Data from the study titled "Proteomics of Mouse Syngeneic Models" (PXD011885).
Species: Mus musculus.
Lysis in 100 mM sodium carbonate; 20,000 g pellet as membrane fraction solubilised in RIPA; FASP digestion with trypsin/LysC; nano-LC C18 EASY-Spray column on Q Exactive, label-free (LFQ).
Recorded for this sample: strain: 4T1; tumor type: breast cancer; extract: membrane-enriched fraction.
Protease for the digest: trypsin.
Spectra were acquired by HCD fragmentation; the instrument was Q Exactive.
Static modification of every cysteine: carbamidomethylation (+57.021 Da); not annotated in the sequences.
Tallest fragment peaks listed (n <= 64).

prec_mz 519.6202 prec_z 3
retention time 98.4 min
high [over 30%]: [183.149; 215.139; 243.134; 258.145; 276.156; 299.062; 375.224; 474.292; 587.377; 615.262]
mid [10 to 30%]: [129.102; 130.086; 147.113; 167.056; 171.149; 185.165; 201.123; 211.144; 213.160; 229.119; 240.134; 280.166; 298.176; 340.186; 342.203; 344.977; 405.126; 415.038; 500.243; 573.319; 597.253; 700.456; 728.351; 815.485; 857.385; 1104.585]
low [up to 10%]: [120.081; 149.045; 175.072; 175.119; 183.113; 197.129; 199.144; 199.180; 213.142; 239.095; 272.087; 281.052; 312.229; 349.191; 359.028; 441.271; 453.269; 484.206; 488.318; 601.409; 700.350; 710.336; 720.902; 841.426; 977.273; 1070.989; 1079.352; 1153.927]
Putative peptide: LEPISSDDLLVVEK, firm, 99%
Modifications: none; Molecular formula: C69H117N15O25; Intensity explained: 72%; Source protein: Myoferlin (Myof, Q69ZN7); Residues: 541-554; Protein's organism: Mus musculus; Neutral mass: 1555.839 Da; Residues whose order the peaks leave open: L1-E2, S5-D7
Assignments: 129.102 = y1-H2O; 130.086 = y1-NH3; 147.113 = y1; 171.149 = int(VV-CO); 175.072 = int(SS); 183.113 = int(IS-H2O); 183.149 = int(PI-CO); 185.165 = int(LV-CO); 199.144 = int(VV); 201.123 = int(IS); 211.144 = int(PI); 213.160 = int(LV); 215.139 = a2; 229.119 = int(DL); 243.134 = b2; 258.145 = y2-H2O; 276.156 = y2; 280.166 = int(PIS-H2O); 298.176 = int(PIS); 312.229 = int(LVV); 340.186 = b3; 342.203 = int(DLL); 375.224 = y3; 405.126 = int(SSDD); 441.271 = int(DLLV); 453.269 = b4; 474.292 = y4; 587.377 = y5; 615.262 = int(PISSDD); 700.456 = y6; 815.485 = y7; 857.385 = b8; 1104.585 = y10